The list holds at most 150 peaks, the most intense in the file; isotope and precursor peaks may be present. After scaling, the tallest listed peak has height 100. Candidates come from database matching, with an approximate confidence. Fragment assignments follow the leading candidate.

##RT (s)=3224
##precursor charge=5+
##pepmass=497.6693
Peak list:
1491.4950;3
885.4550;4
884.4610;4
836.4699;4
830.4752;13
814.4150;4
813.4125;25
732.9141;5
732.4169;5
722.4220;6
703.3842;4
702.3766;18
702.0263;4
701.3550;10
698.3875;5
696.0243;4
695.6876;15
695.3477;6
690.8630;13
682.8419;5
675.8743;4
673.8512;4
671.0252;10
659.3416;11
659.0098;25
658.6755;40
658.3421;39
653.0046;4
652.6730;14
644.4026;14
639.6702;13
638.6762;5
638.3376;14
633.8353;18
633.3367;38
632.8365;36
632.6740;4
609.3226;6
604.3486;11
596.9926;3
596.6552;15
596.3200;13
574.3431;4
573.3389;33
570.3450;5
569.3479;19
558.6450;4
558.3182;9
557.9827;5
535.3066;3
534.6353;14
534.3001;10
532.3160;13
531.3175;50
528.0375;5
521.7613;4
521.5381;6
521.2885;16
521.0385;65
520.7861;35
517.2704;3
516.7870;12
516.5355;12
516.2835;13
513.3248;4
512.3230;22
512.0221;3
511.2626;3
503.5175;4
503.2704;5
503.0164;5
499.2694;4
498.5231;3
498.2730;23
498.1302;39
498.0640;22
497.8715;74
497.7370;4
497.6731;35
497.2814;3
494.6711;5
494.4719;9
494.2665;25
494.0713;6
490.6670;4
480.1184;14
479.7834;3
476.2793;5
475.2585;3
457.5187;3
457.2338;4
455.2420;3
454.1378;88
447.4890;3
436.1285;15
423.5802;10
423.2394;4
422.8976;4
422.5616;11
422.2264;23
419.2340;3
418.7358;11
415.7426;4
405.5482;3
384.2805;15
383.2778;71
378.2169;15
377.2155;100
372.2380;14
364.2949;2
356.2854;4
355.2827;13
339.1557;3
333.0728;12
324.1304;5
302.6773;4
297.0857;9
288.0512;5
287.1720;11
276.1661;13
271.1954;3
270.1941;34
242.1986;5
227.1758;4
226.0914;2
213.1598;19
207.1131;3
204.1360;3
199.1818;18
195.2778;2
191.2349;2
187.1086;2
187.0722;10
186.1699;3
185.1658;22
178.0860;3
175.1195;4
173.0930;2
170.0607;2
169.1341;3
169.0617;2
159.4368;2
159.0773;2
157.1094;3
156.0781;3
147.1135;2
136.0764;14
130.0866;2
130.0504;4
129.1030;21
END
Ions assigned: y(3) (377.22) | precursor^5 M+1 (497.87) | b(3) (383.28) | y(17)+++ M+1 (658.68) | y(17)+++ (658.34) | precursor^5 (497.67) | b(2) (270.19) | y(5) (573.34) | b(7) (813.41) | y(17)+++ M+2 (659.01) | precursor-NH3^5 (494.27) | b(4) (512.32) | b(5) (569.35) | LL-CO internal (199.18) | y(6) (702.38) | b(3) M+1 (384.28) | y(15)+++ M+1 (596.66) | y(3) M+1 (378.22) | immonium Y (136.08) | y(13)+++ M+1 (534.64) | y(2) (276.17) | y(7) (830.48) | a(3) (355.28) | y(15)+++ (596.32) | y(17)+++ M+3 (659.34) | y(5)++ (287.17) | y(18)+++ (701.36) | y(13)+++ (534.30) | EG internal (187.07) | y(14)+++ M+1 (558.32) | precursor-NH3^5 M+1 (494.47) | precursor-H2O^5 (494.07) | b(11)-H2O++ (609.32) | y(12)++ M+1 (732.91) | precursor-NH3^5 M+2 (494.67) | y(12)++ (732.42) | y(14)+++ (557.98) | y(4) (476.28) | a(2) (242.20) | DAH internal (324.13) | b(6) (698.39) | y(6) M+1 (703.38) | b(7) M+1 (814.42) | y(7)++ (415.74) | a(3) M+1 (356.29) | LL internal (227.18) | y(1) (175.12) | b(12)-NH3++ (673.85) | y(11)++ (675.87) | b(4) M+1 (513.32) | AHLT internal (423.24) | y(5) M+1 (574.34) | b(8) (884.46) | y(14)++ (836.47) | b(2) M+1 (271.20) | b(9)++ (511.26) | y(15)+++ M+2 (596.99) | y(8)++ (479.78) | y(1)-H2O (157.11) | b(12)+++ (455.24) | EG-CO internal (159.08) | EG-H2O internal (169.06)
Proposed peptide: RLLEGEDAHLTQYKKEPVTTR (0.99)
Elemental formula: C108H178N32O35
Calculated monoisotopic mass: 2483.3132 Da
Explained intensity: 49%
Protein match: Keratin, type I cytoskeletal 17 (KRT17, Q04695)
Location: 386-406
Taxon: Homo sapiens
Order not shown by the fragments: R1-L2, T11-Q12

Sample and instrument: The sample material stems from Homo sapiens. Digestion of the proteins employed trypsin. Acquired with HCD fragmentation.